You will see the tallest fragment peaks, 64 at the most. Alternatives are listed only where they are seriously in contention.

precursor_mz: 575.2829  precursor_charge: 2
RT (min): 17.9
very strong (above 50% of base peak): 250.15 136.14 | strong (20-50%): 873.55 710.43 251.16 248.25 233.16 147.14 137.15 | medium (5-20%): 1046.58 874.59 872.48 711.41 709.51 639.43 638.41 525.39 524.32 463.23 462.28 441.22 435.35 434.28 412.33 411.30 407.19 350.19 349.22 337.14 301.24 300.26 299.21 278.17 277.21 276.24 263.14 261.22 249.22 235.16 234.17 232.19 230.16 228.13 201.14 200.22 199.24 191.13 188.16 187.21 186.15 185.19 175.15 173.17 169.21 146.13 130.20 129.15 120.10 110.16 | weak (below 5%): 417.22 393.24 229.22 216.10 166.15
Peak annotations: y1 (147.14) | y2 (248.25) | y3 (411.30) | y4 (524.32) | y5 (638.41) | y6 (709.51) | y7 (872.48) | b2 (278.17) | b3 (441.22) | y1-H2O (129.15) | y2-H2O (230.16) | y3-H2O (393.24) | b2-NH3 (261.22) | a2 (250.15) | Y immonium (136.14)
Proposed peptide: NYYANLYTK
Confidence in the match: 99%
Calculated monoisotopic mass: 1148.5502 Da; Error: +0.9 ppm; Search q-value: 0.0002; Source protein: Hexamerin 110 (Hex110, A0A7M6UMR7); Position in protein: 716-724; Species: Apis mellifera; Observed mass: 1148.551 Da; Residues whose order the peaks leave open: N1-Y2

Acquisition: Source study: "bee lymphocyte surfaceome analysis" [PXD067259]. The sample analysed here came from Apis mellifera. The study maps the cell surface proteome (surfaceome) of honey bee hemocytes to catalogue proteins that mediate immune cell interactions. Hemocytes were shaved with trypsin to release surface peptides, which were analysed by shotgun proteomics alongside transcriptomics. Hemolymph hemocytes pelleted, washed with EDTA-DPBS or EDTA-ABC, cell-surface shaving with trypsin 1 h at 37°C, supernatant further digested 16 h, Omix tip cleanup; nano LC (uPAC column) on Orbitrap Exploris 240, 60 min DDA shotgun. Sample conditions: material: hemocytes; extract: cell-surface tryptic shaving peptides. Proteolytic enzyme: trypsin. Measured on Orbitrap Exploris 240 (HCD). Expect fragment mass errors of up to 0.5 m/z.